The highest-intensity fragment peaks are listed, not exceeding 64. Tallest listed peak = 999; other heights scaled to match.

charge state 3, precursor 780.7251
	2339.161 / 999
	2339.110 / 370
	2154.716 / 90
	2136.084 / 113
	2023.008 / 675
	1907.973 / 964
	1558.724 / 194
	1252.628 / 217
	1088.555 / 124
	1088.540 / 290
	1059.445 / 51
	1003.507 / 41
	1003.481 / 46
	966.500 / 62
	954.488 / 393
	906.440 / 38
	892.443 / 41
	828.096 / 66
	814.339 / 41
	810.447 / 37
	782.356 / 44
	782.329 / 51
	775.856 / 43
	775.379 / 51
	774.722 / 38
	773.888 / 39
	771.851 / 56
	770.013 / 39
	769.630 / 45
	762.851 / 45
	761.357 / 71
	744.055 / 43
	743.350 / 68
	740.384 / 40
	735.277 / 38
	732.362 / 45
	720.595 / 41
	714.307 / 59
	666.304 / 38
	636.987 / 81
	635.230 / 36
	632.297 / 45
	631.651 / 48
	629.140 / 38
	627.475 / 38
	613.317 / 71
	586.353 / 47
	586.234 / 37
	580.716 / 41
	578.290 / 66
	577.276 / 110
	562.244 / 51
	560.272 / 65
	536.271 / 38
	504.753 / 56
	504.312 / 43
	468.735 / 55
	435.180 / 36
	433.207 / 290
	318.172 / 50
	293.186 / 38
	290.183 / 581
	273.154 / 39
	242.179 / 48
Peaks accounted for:
1088.540	y9
732.362	y12 2+ +EFV
1907.973	y16
954.488	y16 2+
2023.008	y17 +D
2136.084	y18 +L
433.207	b3 +(+57.02)-FLD
740.384	b6 +PPL
577.276	b9 2+ +HEF
1252.628	b10 +V
536.271	y9-NH3 2+
1003.481	y17-NH3 2+
290.183	a2
774.722	p-H2O 3+
586.234	int. PTEEE
Call: (+57.02)-FLDPPLHEFVPTEEEDIKK (outside chance, 35%)

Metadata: The peptides result from digestion with trypsin.